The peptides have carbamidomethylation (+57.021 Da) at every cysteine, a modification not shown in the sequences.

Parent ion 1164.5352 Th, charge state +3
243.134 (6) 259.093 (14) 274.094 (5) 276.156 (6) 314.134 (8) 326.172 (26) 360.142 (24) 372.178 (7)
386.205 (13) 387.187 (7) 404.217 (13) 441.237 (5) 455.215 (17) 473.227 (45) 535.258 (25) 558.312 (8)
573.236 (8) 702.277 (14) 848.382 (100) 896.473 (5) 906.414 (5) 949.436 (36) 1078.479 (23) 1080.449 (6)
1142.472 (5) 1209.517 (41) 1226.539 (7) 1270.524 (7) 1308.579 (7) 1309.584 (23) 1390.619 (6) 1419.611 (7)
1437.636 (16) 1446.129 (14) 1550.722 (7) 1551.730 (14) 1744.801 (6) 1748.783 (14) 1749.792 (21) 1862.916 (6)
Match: LTEELQTVENGYHDNPTLEVMETPSEMQEK [fairly high, 90%]
Elemental formula: C147H231N37O57S2; Calculated monoisotopic mass: 3490.5756 Da; Precursor mass error: +2.3 ppm; Share of listed intensity explained: 76%; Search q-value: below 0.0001; Organism: Mus musculus
Ions assigned: 848.382 -> y7, 473.227 -> b4, 1209.517 -> y10, 949.436 -> y8, 326.172 -> b3-18, 535.258 -> y4, 360.142 -> int. TEE, 1078.479 -> y9, 455.215 -> b4-18, 1437.636 -> y12, 259.093 -> int. EE, 702.277 -> int. PSEMQE, 386.205 -> y3-18, 404.217 -> y3, 314.134 -> int. PSE, 573.236 -> int. PSEMQ, 1550.722 -> y13, 1419.611 -> y12-18, 387.187 -> y3-17, 1308.579 -> y11, 372.178 -> int. EEL, 276.156 -> y2, 243.134 -> int. EL, 896.473 -> b8-18, 441.237 -> int. PTLE

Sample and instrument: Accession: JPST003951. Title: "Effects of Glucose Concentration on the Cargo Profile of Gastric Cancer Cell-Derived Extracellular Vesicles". Biological source: Mus musculus. The sample: strain: GAN-KP gastric cancer cells; material: extracellular vesicles from conditioned medium. Cleavage enzyme: trypsin. MS instrument: Q Exactive.